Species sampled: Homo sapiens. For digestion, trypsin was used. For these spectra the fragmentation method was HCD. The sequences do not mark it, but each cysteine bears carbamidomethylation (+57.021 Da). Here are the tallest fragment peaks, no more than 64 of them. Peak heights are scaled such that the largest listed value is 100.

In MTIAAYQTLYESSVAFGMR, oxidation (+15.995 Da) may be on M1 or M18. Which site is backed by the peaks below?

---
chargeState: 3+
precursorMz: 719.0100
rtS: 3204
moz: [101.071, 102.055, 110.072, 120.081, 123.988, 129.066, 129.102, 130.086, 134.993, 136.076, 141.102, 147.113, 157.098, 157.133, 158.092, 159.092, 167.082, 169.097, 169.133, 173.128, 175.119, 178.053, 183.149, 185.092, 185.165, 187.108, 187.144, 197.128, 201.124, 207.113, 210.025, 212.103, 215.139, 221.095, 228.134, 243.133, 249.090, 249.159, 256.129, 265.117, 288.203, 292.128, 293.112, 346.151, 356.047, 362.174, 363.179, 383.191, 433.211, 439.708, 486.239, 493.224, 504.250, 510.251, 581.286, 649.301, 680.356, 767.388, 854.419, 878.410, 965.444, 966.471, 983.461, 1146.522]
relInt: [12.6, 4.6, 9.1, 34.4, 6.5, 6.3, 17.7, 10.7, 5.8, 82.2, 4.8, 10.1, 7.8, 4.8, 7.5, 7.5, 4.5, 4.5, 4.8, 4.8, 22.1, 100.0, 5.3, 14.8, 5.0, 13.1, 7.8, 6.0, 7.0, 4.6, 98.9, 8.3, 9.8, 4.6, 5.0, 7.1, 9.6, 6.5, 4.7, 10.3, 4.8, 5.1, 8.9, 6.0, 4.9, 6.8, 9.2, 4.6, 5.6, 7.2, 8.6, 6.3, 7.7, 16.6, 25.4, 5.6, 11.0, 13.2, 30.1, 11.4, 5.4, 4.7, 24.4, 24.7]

M1 carries the modification: M(+15.99)TIAAYQTLYESSVAFGMR. Putting the modification on M1 matches y_5+ at 581.286, y_8+ at 854.419 and y_10+ at 1146.522; putting it on M18 does not.

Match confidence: 0.99
Assignments:
136.08: immonium Y
120.08: immonium F
854.42: y_8+
581.29: y_5+
1146.52: y_10+
983.46: y_9+
175.12: y_1+
510.25: y_4+
185.09: b_2-CH4SO+
767.39: y_7+
187.11: internal SV
101.07: immonium Q
878.41: b_8-H2O+
680.36: y_6+
265.12: internal YE-CO
215.14: internal TI
249.09: b_2+
363.18: y_3+
293.11: internal YE
486.24: b_5-H2O+
187.14: internal TI-CO
504.25: b_5+
158.09: y_1-NH3+
362.17: b_3+
493.22: y_4-NH3+
346.15: y_3-NH3+
197.13: internal TI-H2O
649.30: b_6-H2O+
433.21: b_4+
965.44: y_9-H2O+
292.13: internal YQ
221.10: a_2+
102.06: immonium E
169.10: internal SV-H2O